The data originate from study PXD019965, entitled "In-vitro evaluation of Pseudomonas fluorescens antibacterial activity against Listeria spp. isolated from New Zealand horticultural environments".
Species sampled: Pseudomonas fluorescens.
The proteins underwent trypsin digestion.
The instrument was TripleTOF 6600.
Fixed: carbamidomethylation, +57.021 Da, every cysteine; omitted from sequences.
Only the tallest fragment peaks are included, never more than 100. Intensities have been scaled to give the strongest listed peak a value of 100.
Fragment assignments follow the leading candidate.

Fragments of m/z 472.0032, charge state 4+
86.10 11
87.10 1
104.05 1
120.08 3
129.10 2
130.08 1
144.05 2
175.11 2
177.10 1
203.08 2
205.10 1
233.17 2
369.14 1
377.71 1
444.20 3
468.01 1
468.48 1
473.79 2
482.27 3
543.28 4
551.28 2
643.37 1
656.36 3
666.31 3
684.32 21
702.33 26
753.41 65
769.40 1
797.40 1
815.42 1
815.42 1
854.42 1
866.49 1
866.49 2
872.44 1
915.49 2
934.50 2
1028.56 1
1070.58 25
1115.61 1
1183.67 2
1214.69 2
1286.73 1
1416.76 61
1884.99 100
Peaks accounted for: 444.20 y3, 543.28 y4, 656.36 y5, 753.41 y6, 866.49 y7, 1070.58 y9, 1183.67 y10, 702.33 b6, 815.42 b7, 872.44 b8, 129.10 y1-H2O, 684.32 b6-H2O, 797.40 b7-H2O, 854.42 b8-H2O, 1884.99 precursor, 177.10 int GF-CO, 205.10 int GF, 86.10 imm. L/I, 120.08 imm. F
Top candidate: EKELSDLGFIPLVHCK
Match confidence: 0.99
Not ruled out: none close
Modified residues: only the fixed ones | Formula: C85H137N21O25S | Error: +1.2 ppm | Matched intensity: 73% | Residues the ladder does not order: E1-D6, H14-K16